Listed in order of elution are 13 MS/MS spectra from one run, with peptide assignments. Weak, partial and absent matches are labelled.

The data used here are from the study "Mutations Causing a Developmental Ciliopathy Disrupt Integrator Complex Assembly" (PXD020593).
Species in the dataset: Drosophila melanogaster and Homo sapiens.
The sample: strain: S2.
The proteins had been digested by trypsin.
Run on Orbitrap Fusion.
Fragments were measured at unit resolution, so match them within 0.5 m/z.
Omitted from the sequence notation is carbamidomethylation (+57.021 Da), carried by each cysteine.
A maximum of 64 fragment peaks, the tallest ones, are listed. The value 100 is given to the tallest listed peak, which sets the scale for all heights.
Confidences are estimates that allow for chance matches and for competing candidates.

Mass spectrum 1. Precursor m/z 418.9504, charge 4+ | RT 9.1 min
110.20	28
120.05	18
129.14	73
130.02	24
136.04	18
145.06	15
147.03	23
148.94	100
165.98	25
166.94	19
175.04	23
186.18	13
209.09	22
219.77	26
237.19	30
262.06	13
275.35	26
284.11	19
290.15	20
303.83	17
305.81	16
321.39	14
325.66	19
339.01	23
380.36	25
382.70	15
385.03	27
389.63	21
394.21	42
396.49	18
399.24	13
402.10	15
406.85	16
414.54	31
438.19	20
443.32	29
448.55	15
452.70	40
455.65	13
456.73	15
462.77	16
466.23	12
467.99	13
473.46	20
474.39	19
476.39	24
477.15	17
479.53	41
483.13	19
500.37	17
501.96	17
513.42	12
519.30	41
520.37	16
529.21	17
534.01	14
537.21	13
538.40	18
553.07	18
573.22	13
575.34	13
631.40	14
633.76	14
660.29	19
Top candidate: no confident match

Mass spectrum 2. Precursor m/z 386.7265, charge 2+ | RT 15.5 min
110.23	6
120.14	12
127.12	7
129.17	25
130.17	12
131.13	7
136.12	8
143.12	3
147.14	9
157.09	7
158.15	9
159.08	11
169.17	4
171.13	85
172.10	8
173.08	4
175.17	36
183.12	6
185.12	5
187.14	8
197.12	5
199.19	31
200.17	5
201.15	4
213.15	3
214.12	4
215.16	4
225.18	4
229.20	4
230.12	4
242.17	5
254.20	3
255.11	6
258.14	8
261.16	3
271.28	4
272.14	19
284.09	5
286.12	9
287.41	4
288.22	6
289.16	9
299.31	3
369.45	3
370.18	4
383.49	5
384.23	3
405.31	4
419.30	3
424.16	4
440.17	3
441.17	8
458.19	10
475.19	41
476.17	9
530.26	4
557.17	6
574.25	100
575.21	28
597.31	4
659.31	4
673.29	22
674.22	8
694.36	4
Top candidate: unassigned

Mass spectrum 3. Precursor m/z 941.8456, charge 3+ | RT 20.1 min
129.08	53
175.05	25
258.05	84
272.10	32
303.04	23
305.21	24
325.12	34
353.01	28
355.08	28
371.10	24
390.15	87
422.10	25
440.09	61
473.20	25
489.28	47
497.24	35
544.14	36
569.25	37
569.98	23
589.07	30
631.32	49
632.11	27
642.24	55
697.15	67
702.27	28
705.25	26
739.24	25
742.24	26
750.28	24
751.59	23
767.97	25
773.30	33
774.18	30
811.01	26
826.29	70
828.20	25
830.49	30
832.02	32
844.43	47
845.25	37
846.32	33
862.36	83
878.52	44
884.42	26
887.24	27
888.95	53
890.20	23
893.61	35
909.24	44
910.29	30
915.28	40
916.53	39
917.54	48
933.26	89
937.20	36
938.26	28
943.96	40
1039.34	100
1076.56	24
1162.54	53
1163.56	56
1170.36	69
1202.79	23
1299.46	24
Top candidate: none found

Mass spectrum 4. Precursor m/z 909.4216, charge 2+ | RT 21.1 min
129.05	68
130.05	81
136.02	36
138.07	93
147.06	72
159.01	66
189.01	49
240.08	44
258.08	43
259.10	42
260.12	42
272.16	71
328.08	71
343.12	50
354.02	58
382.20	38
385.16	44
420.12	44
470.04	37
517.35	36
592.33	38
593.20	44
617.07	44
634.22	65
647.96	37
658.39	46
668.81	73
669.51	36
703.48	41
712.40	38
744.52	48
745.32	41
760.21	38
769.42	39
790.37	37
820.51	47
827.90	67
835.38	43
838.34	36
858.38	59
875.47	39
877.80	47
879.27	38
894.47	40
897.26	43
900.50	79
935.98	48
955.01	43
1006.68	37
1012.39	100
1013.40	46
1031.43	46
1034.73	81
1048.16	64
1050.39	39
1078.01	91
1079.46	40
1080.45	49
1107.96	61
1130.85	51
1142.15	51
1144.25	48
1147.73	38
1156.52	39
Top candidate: EQSTEYYQQLQCIK
Conf.: 55%
Could also be: none
Fragment annotation:
- Y immonium, 136.02
- y1, 147.06
- b2-H2O, 240.08
- b2, 258.08
- y2, 260.12
- y3, 420.12
- precursor-H2O²⁺, 900.50
- y8, 1080.45

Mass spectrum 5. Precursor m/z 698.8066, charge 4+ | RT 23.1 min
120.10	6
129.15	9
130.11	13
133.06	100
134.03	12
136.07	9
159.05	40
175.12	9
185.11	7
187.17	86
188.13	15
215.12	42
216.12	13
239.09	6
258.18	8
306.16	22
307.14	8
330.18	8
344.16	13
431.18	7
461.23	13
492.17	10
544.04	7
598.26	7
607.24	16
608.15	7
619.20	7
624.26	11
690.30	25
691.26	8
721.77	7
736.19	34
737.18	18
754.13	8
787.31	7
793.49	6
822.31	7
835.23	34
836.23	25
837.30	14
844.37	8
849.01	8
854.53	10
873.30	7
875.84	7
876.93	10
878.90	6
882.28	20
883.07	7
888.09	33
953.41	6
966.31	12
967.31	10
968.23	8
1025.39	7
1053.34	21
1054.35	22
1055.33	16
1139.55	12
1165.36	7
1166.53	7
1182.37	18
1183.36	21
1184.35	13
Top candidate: no reliable match

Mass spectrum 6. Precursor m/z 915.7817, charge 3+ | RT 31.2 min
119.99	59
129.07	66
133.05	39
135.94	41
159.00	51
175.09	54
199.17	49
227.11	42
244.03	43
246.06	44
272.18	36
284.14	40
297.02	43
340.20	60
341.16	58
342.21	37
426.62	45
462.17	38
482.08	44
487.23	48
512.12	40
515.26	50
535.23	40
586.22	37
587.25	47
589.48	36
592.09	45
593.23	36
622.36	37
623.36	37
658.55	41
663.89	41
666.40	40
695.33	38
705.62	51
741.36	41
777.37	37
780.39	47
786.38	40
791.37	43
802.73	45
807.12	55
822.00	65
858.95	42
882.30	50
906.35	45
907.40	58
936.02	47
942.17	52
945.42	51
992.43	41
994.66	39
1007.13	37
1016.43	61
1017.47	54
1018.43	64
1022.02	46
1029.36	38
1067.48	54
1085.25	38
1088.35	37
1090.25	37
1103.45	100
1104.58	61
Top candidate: none found

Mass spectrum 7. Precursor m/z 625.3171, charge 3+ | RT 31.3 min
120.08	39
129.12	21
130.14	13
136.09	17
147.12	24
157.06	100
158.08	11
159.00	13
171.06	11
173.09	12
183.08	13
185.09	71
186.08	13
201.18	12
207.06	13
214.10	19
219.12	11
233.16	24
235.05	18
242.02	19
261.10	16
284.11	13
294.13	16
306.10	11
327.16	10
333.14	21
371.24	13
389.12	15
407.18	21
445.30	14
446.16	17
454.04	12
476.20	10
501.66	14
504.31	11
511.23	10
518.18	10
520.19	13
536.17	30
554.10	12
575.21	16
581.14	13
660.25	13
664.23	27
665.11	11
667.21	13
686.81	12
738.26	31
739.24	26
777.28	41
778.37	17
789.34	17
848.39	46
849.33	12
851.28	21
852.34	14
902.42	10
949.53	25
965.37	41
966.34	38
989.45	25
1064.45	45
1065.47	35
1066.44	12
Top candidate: none found

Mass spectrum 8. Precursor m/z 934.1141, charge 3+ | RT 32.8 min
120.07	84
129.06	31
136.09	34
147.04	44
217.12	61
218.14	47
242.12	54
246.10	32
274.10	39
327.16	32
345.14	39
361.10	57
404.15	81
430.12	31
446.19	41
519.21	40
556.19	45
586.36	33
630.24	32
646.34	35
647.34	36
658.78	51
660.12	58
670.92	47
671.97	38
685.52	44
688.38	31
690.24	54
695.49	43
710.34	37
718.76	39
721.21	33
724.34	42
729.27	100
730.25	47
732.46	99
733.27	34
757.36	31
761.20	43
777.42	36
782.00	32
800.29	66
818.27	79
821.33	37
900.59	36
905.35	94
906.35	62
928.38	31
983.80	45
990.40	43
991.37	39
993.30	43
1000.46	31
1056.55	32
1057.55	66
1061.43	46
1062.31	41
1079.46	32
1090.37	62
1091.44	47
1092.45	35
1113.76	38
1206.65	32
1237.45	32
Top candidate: no confident match

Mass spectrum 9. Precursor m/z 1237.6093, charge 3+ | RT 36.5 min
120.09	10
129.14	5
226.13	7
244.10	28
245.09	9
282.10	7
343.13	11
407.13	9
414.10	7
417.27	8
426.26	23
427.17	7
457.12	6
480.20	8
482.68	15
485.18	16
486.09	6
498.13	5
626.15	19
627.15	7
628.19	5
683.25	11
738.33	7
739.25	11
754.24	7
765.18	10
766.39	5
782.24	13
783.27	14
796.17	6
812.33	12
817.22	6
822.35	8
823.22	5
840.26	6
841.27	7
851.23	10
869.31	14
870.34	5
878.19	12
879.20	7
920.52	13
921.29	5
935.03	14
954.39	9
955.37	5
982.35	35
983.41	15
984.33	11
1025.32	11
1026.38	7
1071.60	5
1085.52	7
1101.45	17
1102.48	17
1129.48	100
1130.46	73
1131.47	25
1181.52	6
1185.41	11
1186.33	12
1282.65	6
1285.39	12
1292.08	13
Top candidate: unassigned

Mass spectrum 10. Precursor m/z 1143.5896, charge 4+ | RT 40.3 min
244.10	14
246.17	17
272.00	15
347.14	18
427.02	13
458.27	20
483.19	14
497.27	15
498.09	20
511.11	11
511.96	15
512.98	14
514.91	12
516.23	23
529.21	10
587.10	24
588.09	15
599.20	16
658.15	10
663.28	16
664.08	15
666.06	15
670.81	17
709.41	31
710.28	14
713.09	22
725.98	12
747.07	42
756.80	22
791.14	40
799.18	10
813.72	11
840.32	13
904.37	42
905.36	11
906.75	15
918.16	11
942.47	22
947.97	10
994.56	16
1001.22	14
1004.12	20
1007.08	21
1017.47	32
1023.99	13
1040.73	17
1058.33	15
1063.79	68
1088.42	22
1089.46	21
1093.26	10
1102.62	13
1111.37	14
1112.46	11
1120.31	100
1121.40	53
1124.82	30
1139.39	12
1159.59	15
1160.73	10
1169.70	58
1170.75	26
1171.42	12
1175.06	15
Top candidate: none found

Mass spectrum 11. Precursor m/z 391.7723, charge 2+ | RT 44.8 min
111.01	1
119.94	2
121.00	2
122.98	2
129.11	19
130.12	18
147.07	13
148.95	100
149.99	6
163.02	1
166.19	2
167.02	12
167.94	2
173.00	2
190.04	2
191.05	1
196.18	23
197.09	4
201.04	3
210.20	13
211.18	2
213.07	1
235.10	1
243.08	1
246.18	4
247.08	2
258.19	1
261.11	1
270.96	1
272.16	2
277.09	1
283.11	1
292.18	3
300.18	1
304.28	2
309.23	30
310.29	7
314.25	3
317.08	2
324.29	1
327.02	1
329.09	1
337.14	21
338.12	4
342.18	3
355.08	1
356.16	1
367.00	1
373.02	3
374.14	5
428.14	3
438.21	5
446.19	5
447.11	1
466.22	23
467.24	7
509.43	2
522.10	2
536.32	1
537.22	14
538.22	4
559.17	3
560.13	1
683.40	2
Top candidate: no confident match

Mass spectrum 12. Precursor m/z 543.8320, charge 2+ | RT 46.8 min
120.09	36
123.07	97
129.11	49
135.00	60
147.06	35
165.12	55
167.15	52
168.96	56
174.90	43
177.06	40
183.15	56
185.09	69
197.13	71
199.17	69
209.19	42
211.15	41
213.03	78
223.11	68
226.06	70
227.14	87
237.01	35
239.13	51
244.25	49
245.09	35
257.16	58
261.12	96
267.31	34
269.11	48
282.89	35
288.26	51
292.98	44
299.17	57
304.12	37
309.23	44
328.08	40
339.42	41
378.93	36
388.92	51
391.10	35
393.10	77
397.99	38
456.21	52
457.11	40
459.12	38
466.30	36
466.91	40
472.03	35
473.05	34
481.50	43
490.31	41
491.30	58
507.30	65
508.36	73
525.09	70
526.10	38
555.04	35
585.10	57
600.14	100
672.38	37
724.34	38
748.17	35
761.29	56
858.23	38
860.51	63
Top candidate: no reliable match

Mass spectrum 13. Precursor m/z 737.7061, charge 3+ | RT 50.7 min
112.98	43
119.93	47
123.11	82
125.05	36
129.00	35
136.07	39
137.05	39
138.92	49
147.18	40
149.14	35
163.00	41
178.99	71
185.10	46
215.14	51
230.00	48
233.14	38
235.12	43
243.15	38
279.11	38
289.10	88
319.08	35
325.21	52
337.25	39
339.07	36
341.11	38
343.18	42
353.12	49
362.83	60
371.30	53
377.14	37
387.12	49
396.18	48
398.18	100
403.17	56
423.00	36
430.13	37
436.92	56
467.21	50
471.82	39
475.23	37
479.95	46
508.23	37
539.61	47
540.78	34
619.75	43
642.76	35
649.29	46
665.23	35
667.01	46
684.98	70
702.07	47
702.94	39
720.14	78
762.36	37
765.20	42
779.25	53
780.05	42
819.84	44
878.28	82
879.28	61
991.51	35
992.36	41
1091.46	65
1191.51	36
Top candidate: no reliable match